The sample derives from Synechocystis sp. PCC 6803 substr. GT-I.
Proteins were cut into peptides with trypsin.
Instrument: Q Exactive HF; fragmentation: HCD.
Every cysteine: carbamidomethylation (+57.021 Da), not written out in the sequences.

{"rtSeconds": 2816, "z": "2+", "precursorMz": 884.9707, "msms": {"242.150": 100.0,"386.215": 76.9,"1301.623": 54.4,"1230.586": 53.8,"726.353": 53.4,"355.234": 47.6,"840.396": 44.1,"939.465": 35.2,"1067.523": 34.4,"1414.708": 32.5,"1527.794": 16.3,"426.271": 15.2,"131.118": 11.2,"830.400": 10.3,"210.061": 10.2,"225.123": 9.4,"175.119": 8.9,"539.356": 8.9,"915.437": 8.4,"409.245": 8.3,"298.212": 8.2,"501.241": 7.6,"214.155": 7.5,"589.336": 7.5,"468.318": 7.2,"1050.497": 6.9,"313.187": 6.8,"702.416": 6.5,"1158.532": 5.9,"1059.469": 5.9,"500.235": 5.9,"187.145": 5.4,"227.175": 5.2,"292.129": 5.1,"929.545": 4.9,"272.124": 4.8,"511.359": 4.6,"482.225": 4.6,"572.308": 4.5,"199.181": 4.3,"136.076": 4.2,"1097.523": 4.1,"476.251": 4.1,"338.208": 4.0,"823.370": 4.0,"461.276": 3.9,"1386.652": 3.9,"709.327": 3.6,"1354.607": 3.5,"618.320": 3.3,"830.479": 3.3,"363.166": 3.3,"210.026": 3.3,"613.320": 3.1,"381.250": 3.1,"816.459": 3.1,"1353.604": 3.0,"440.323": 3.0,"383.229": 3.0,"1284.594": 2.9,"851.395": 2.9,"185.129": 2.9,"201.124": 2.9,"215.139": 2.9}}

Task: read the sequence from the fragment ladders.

The precursor sits at m/z 884.9707 with charge 2+, so the neutral mass is 1767.927 Da.

The y series is read from the C-terminus and starts from water plus a proton (19.018):
y1 175.119: +156.101 = R
y3 386.215: +211.096 = possibly N + P
y4 501.241: +115.026 = D
y6 726.353: +225.112 = possibly P + Q
y7 840.396: +114.043 = N
y8 939.465: +99.069 = V
y9 1067.523: +128.058 = Q
y10 1230.586: +163.063 = Y
y11 1301.623: +71.037 = A
y12 1414.708: +113.085 = L/I
y13 1527.794: +113.086 = L/I
Difference between MH+ and the last y ion: 241.14 = possibly L/I + Q

b series, read from the N-terminus, beginning at a proton (1.007):
b2 242.150: +241.143 = possibly L/I + Q
b3 355.234: +113.084 = L/I
b4 468.318: +113.084 = L/I
b5 539.356: +71.038 = A
b6 702.416: +163.060 = Y
b7 830.479: +128.063 = Q
b8 929.545: +99.066 = V

Putting the steps together: (241.143 Da)LLAYQVN(225.112 Da)D(211.096 Da)R. This is not a full sequence. Any L could be I.

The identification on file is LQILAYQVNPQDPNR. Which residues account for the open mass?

Gap 241.143 -> LQ (241.143)
Gap 225.112 -> PQ (225.111)
Gap 211.096 -> PN (211.096)
Whole peptide: calculated 1767.927 Da, measured 1767.927.

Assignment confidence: 99%
Peak labels: 175.119 -> y1, 386.215 -> y3, 501.241 -> y4, 726.353 -> y6, 840.396 -> y7, 939.465 -> y8, 1067.523 -> y9, 1230.586 -> y10, 1301.623 -> y11, 1414.708 -> y12, 1527.794 -> y13, 242.150 -> b2, 355.234 -> b3, 468.318 -> b4, 539.356 -> b5, 702.416 -> b6, 830.479 -> b7, 929.545 -> b8, 709.327 -> y6-17, 823.370 -> y7-17, 1050.497 -> y9-17, 1284.594 -> y11-17, 225.123 -> b2-17, 338.208 -> b3-17, 214.155 -> a2, 440.323 -> a4, 511.359 -> a5, 185.129 -> int. LA, 199.181 -> int. IL-28, 227.175 -> int. IL, 292.129 -> int. YQ, 298.212 -> int. ILA, 363.166 -> int. AYQ, 426.271 -> int. QILA, 461.276 -> int. ILAY, 476.251 -> int. LAYQ, 136.076 -> Imm-Y